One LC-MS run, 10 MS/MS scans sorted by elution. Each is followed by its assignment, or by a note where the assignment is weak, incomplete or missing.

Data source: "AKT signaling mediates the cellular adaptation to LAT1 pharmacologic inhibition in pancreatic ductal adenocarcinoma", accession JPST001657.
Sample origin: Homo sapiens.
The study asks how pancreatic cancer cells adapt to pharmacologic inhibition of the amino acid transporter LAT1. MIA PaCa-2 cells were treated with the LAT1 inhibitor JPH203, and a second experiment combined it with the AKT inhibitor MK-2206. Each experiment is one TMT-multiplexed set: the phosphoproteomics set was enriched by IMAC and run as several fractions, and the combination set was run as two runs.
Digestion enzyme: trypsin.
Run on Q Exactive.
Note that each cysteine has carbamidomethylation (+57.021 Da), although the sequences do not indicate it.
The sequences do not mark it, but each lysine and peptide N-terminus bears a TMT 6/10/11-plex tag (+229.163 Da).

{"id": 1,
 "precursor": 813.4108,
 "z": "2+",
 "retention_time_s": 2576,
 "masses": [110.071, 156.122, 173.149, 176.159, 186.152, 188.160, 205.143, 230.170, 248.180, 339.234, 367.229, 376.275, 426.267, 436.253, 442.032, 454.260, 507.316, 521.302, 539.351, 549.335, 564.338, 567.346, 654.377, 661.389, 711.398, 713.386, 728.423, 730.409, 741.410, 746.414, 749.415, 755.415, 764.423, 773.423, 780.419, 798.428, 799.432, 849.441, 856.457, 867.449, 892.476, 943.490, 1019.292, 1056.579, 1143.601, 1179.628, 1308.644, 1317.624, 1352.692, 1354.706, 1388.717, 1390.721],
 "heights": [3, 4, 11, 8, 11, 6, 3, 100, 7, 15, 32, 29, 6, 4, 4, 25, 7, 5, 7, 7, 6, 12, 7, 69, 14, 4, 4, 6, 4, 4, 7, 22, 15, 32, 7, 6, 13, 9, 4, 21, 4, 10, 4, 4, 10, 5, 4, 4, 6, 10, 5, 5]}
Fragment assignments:
376.275: y1
507.316: y2
564.338: y3
661.389: y4
367.229: b1
454.260: b2
567.346: b3
654.377: b4
711.398: b5
798.428: b6
730.409: y5-H3PO4
436.253: b2-H2O
549.335: b3-H2O
780.419: b6-H2O
867.449: b7-H3PO4
339.234: a1
426.267: a2
539.351: a3
764.423: parent-H3PO4++
110.071: imm(H)
230.170: intact tag
Putative IDs: {"HSLSGSS(+79.97)PGMK": "99%"}

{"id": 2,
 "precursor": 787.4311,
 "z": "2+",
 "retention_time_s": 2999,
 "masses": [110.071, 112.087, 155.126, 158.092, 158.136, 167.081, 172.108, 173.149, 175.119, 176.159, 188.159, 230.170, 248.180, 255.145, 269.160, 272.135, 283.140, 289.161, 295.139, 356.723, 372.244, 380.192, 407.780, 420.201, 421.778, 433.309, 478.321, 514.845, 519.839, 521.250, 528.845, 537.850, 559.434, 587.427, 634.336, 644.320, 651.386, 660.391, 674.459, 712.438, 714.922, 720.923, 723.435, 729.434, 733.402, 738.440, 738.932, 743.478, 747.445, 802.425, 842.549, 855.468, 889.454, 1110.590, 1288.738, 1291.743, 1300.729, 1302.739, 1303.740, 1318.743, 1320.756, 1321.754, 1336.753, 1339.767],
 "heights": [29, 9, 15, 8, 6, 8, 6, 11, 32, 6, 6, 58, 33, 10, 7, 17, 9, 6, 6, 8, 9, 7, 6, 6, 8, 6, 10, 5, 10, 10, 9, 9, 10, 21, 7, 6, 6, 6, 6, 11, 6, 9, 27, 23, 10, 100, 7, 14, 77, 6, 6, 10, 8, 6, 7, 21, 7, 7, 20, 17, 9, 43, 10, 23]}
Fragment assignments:
175.119: y1
289.161: y2
420.201: y3
521.250: y4
634.336: y5
733.402: y6
587.427: b1
674.459: b2
158.092: y1-NH3
272.135: y2-NH3
802.425: y7-H3PO4
889.454: y8-H3PO4
743.478: b3-H3PO4
842.549: b4-H3PO4
421.778: b4-H3PO4++
478.321: b5-H3PO4++
528.845: b6-H3PO4++
651.386: b8-H3PO4++
559.434: a1
738.440: parent-H3PO4++
112.087: imm(R-NH3)
230.170: intact tag
Putative IDs: {"KSS(+79.97)VLTMNR": "99%"}

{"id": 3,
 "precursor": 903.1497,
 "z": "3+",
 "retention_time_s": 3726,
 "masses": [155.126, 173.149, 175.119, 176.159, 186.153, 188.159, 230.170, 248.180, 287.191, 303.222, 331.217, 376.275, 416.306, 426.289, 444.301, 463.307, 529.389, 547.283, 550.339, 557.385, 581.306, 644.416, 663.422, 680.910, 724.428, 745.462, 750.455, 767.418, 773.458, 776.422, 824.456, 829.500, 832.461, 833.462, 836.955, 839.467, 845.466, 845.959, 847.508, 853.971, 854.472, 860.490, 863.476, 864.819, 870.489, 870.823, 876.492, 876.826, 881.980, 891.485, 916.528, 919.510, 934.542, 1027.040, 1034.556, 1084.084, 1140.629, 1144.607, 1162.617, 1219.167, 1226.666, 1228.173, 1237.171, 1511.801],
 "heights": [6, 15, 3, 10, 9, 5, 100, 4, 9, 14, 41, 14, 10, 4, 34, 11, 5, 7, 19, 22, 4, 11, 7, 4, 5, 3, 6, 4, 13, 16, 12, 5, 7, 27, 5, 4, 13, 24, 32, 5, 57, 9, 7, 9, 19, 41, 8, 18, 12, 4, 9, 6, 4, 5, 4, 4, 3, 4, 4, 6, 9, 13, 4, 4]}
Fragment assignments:
376.275: y1
463.307: y2
550.339: y3
663.422: y4
750.455: y5
847.508: y6
934.542: y7
331.217: b1
444.301: b2
557.385: b3
644.416: b4
773.458: b5
860.490: b6
1034.556: b8
1162.617: b9
829.500: y6-H2O
916.528: y7-H2O
680.910: y9-H3PO4++
724.428: y10-H3PO4++
1027.040: y16-H3PO4++
426.289: b2-H2O
1144.607: b9-H2O
881.980: b13-H3PO4++
303.222: a1
416.306: a2
529.389: a3
745.462: a5
870.489: parent-H3PO4+++
230.170: intact tag
870.823: parent-H3PO4+++ 13C
Putative IDs: {"TLLSESSSQSS(+79.97)KSPSLSSK": "60%", "TLLSESSSQSSKS(+79.97)PSLSSK": "30%", "TLLSESSSQS(+79.97)SKSPSLSSK": "5%"}
These differ only in where the modification sits.

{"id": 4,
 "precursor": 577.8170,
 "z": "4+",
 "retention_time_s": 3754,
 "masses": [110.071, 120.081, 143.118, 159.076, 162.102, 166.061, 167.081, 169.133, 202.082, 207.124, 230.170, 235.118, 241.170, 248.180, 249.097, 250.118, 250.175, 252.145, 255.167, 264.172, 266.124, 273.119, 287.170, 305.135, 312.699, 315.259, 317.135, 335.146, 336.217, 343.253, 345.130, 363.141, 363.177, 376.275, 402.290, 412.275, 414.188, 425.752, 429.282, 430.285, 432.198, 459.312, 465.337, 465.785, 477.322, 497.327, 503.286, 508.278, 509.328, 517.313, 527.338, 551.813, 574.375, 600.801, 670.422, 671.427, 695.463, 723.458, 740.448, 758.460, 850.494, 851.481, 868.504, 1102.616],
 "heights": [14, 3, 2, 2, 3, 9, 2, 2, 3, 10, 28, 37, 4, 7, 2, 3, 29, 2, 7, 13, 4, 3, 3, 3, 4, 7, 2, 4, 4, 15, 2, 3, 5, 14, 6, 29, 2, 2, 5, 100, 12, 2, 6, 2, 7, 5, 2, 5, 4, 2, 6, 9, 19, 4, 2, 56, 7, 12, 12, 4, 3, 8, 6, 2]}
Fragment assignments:
376.275: y1
477.322: y2
574.375: y3
671.427: y4
336.217: y4++
600.801: y8++
343.253: b1
430.285: b2
527.338: b3
723.458: b5
459.312: y2-H2O
740.448: y5-H3PO4
868.504: y6-H3PO4
503.286: y7-H3PO4++
1102.616: y8-H3PO4
551.813: y8-H3PO4++
412.275: b2-H2O
509.328: b3-H2O
315.259: a1
402.290: a2
695.463: a5
159.076: int(AS)
202.082: int(SGG)
207.124: int(PH-CO)
235.118: int(PH)
266.124: int(HQ)
273.119: int(ASGG)
363.177: int(PHQ)
110.071: imm(H)
230.170: intact tag
Putative IDs: {"LSPPVASGGIPHQS(+79.97)PPTK": "99%"}

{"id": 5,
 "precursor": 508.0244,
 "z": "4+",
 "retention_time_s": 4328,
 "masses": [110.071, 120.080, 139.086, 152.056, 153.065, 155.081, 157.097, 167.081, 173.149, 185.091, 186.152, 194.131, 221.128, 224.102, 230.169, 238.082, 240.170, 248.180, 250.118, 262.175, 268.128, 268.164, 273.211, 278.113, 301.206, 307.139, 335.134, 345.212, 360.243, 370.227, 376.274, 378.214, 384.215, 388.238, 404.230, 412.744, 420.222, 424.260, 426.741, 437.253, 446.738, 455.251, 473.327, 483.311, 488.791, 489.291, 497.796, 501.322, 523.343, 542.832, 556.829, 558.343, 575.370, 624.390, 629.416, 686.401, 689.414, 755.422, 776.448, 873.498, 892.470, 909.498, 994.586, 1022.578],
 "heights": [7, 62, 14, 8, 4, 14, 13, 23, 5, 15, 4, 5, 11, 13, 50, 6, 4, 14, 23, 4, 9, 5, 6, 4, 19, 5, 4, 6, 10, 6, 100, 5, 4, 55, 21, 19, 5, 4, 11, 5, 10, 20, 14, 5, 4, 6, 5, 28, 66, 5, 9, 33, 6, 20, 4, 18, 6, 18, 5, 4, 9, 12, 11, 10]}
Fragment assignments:
376.274: y1
523.343: y2
262.175: y2++
624.390: y3
301.206: b1
388.238: b2
501.322: b3
558.343: b4
686.401: b5
370.227: b2-H2O
483.311: b3-H2O
755.422: b6-H3PO4
909.498: b8-H3PO4
1022.578: b9-H3PO4
273.211: a1
360.243: a2
473.327: a3
155.081: int(PG)
157.097: int(PS-CO)
167.081: int(PS-H2O)
185.091: int(PS)
268.164: int(PGL)
120.080: imm(F)
230.169: intact tag
Putative IDs: {"ASIGQS(+79.97)PGLPSTTFK": "99%"}

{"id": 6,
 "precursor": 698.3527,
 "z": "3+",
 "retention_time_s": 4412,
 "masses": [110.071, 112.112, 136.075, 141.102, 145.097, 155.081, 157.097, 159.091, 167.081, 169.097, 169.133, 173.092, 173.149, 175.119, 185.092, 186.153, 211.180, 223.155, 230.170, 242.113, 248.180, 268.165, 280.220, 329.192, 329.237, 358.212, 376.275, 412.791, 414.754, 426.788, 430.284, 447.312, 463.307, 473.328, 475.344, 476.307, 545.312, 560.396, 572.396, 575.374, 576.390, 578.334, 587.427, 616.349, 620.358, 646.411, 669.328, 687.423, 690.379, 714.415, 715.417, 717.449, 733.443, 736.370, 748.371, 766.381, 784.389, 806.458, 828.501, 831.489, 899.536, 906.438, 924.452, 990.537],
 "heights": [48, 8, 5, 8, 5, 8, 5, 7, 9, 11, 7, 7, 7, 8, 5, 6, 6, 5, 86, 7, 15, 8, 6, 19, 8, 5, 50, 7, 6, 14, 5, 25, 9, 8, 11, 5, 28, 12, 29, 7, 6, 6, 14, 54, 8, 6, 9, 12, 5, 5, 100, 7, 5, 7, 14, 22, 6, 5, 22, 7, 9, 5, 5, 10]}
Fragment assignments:
175.119: y1
329.192: y3
430.284: b2
545.312: b3
616.349: b4
715.417: b5
828.501: b6
899.536: b7
669.328: y7-H3PO4
766.381: y8-H3PO4
924.452: y10-H3PO4
687.423: a5
230.170: intact tag
Putative IDs: {"SIDAVIATASAPPSSS(+79.97)PGR": "60%", "SIDAVIATASAPPS(+79.97)SSPGR": "15%", "SIDAVIATASAPPSS(+79.97)SPGR": "15%", "SIDAVIATAS(+79.97)APPSSSPGR": "5%"}
These differ only in where the modification sits.

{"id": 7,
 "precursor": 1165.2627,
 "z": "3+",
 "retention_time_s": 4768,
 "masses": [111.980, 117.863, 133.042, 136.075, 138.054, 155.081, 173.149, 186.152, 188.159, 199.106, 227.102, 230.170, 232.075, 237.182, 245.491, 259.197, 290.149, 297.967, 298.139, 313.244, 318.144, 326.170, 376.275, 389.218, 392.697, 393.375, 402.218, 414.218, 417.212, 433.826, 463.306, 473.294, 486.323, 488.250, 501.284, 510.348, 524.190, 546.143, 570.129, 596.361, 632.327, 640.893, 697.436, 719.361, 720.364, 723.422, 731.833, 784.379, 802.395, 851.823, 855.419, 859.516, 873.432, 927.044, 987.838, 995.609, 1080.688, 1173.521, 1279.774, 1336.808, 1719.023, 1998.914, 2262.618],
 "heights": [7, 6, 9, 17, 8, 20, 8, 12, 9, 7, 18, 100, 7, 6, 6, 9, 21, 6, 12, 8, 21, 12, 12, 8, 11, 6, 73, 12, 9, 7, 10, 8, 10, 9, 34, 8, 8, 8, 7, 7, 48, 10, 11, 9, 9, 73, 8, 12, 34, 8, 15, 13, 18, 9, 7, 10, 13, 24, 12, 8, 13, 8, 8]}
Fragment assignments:
376.275: y1
463.306: y2
723.422: y4
1080.688: y5
1279.774: y7
859.516: y11++
402.218: b2
501.284: b3
632.327: b4
719.361: b5
596.361: y6-NH3++
802.395: b6-H2O
873.432: b7-H2O
259.197: a1
473.294: a3
155.081: int(PG)
199.106: int(PE-CO)
227.102: int(PE)
232.075: int(AC)
298.139: int(APE)
318.144: int(PGY)
326.170: int(PEV)
417.212: int(PGYV)
486.323: int(QK)
488.250: int(PGYVA)
133.042: imm(C(cam))
136.075: imm(Y)
230.170: intact tag
Putative IDs: {"GDVMSTACGT(+79.97)PGYVAPEVLAQKPYSK": "45%", "GDVMST(+79.97)ACGTPGYVAPEVLAQKPYSK": "40%"}
These differ only in where the modification sits.

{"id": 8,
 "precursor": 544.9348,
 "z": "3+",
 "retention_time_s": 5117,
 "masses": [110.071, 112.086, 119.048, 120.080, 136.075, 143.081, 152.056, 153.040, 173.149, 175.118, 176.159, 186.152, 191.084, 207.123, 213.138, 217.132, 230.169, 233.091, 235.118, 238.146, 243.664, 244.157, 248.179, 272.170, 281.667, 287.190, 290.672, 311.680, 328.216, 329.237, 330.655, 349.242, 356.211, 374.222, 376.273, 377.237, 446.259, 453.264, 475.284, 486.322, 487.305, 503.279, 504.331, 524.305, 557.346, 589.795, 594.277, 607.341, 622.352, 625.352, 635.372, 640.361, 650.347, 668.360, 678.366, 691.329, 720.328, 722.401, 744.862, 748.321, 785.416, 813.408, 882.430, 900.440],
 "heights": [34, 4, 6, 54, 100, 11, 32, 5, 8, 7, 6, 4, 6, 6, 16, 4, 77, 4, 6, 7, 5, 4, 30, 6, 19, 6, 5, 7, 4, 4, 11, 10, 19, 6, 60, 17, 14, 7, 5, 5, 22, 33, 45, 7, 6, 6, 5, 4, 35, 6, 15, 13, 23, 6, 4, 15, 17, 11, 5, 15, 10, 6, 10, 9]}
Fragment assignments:
376.273: y1
504.331: y2
635.372: y3
722.401: y4
377.237: b1
748.321: b4
486.322: y2-H2O
487.305: y2-NH3
244.157: y2-NH3++
446.259: b2-H3PO4
503.279: b3-H3PO4
650.347: b4-H3PO4
813.408: b5-H3PO4
900.440: b6-H3PO4
349.242: a1
720.328: a4
120.080: imm(F)
136.075: imm(Y)
230.169: intact tag
Putative IDs: {"FS(+79.97)GFYSMQK": "99%"}

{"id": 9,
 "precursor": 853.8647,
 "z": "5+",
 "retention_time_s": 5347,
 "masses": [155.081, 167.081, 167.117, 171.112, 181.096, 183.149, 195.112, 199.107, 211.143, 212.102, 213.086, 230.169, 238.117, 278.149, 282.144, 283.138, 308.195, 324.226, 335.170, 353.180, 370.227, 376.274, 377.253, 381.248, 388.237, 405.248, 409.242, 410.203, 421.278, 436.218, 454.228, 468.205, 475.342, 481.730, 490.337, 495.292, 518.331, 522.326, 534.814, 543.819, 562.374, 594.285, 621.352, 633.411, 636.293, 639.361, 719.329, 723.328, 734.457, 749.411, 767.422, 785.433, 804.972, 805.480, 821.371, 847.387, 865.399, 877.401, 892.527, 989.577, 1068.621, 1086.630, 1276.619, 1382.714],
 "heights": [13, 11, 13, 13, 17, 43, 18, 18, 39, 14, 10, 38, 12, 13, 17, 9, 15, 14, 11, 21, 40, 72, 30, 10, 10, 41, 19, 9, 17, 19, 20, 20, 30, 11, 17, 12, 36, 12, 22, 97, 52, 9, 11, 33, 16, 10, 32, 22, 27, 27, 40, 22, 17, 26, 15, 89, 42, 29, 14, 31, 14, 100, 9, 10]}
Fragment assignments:
376.274: y1
475.342: y2
562.374: y3
633.411: y4
734.457: y5
892.527: y7
989.577: y8
495.292: y8++
1086.630: y9
543.819: y9++
468.205: b2
636.293: b4
865.399: b6
1382.714: b11
1068.621: y9-H2O
534.814: y9-H2O++
370.227: b2-H3PO4
639.361: b5-H3PO4
719.329: b5-H2O
767.422: b6-H3PO4
847.387: b6-H2O
155.081: int(GP)
167.117: int(PP-CO)
171.112: int(PT-CO)
181.096: int(PT-H2O)
183.149: int(PL-CO)
195.112: int(PP)
199.107: int(PT)
211.143: int(PL)
212.102: int(GGP)
213.086: int(PD)
282.144: int(PPS)
283.138: int(GGPA)
308.195: int(PPL)
324.226: int(PLL)
353.180: int(PPSA)
405.248: int(PPPL)
409.242: int(PTPL)
421.278: int(PPLL)
454.228: int(PPSAT)
518.331: int(PPPLL)
522.326: int(PTPLL)
230.169: intact tag
Putative IDs: {"AS(+79.97)PATQPPPLLPPSATGPDATVGGPAPTPLLPPSATASVK": "90%"}

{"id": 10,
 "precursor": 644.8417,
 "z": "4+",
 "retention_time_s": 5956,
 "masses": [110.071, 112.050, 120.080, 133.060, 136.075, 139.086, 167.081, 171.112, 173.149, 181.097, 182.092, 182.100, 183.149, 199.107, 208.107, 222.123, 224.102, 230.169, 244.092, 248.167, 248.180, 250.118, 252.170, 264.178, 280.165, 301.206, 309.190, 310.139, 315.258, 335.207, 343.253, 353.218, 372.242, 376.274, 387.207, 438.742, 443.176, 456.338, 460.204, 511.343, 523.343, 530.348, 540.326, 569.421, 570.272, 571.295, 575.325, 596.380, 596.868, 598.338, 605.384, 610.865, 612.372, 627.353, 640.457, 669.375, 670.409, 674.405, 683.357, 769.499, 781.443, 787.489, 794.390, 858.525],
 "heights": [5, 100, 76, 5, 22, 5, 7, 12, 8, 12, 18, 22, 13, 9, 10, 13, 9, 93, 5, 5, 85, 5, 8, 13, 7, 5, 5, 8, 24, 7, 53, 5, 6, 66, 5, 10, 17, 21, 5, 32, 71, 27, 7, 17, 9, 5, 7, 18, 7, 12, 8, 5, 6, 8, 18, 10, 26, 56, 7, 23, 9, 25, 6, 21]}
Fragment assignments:
376.274: y1
523.343: y2
670.409: y3
343.253: b1
511.343: b3
674.405: b4
787.489: b5
858.525: b6
781.443: y4-NH3
315.258: a1
443.176: int(PTED)
120.080: imm(F)
136.075: imm(Y)
230.169: intact tag
Putative IDs: {"LPAYLATS(+79.97)PIPTEDQFFK": "75%", "LPAYLAT(+79.97)SPIPTEDQFFK": "10%"}
These differ only in where the modification sits.